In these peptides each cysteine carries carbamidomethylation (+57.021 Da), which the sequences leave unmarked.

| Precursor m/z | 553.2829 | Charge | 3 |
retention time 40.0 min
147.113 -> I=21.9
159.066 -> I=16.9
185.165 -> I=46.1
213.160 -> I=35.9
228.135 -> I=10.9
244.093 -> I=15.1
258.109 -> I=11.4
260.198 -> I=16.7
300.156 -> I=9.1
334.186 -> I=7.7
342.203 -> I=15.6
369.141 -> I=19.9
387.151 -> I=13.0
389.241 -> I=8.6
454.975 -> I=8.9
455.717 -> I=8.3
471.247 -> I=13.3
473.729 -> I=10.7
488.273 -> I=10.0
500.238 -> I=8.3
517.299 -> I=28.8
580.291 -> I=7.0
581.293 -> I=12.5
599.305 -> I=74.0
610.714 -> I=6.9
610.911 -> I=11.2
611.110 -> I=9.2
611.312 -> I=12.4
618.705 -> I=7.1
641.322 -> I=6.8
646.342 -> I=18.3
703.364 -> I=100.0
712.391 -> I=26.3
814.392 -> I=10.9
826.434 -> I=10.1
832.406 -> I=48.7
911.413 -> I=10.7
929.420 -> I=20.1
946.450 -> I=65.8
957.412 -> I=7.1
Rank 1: VLEEQINEGEQQ[Deamidated]LK - strong / VLEEQINEGEQ[Deamidated]QLK - very weak
These differ only in where the modification sits.
Monoisotopic mass: 1656.8206 Da | Matched intensity: 83% | Protein's organism: Homo sapiens
Fragment matches under the best match:
  147.113 y1
  185.165 a2
  213.160 b2
  228.135 internal-IN
  244.093 internal-NE
  258.109 internal-EQ
  260.198 y2
  342.203 b3
  369.141 internal-EEQ-H2O
  387.151 internal-EEQ
  389.241 y3
  471.247 b4
  473.729 y8++
  500.238 internal-LEEQ
  517.299 y4
  581.293 b5-H2O
  599.305 b5
  646.342 y5
  703.364 y6
  712.391 b6
  814.392 y7-H2O
  826.434 b7
  832.406 y7
  929.420 y8-NH3
  946.450 y8

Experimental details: The analysed material came from Homo sapiens. Digestion of the proteins employed trypsin. Precursors were fragmented using HCD.